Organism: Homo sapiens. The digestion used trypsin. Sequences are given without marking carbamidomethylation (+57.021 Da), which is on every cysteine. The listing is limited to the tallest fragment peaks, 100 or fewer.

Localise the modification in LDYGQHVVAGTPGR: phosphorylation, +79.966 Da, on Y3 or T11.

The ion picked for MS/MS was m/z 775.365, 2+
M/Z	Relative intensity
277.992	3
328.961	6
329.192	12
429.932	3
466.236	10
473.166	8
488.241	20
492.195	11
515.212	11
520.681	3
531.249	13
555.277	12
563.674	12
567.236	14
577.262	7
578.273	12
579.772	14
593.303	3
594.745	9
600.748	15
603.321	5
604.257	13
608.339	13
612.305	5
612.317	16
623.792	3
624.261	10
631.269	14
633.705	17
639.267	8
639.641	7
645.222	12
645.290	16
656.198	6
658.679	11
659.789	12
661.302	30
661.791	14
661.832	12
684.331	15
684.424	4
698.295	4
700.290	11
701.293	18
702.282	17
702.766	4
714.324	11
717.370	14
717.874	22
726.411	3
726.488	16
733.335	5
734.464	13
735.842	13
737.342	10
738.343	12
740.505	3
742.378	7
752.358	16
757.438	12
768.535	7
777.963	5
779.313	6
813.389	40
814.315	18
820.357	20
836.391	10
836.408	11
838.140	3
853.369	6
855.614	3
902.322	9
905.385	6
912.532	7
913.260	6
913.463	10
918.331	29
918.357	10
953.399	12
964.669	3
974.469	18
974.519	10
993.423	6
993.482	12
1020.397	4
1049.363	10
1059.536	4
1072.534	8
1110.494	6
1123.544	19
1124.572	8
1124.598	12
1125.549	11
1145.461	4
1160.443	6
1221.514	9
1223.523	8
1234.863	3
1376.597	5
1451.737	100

The site turns out to be T11: LDYGQHVVAGT[Phospho]PGR. Modification at T11 explains y5+ at 567.236, y11++ at 579.772 and b7+ at 813.389; modification at Y3 does not.

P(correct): 99%
Explained peaks:
* 329.192 = y3+
* 567.236 = y5+
* 737.342 = y7+
* 836.408 = y8+
* 579.772 = y11++
* 661.302 = y12++
* 577.262 = b5+
* 714.324 = b6+
* 813.389 = b7+
* 1221.514 = b11+
* 659.789 = b12++
* 492.195 = y4-H2O+
* 612.317 = y12-H3PO4++
* 1123.544 = b11-H3PO4+